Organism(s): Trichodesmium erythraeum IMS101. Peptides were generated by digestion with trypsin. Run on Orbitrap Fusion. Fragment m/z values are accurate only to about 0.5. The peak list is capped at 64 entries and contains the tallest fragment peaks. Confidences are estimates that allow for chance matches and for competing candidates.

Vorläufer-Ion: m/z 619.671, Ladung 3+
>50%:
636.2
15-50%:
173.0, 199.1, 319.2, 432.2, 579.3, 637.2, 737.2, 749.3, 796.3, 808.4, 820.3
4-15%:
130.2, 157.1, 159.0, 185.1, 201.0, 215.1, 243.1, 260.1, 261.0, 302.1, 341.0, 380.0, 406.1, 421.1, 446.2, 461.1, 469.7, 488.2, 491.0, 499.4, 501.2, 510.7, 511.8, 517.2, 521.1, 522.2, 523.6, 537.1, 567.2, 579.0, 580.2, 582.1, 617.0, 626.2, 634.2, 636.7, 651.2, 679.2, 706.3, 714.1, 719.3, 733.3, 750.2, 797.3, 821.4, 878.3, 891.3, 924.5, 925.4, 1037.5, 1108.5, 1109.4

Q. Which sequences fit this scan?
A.
1) GTVTLHQATQALGFLSGR - high

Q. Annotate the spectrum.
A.
mz,ion
636.2,y6
749.3,y7
432.2,y4
319.2,y3
820.3,y8
579.3,y5
808.4,b8
737.2,b7
750.2,y7+i
302.1,y3-NH3
446.2,b9-H2O(2+)
1037.5,b10
341.0,b4-H2O
157.1,y1-H2O
159.0,b2
1108.5,b11
719.3,b7-H2O
215.1,y2-NH3

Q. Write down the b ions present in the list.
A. b2, b7, b8, b10 and b11.

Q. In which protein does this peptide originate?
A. ATPase associated with various cellular activities, AAA_3 (Tery_1862, Q114F6), residues 243 to 260.

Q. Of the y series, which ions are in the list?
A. y3, y4, y5, y6, y7 and y8.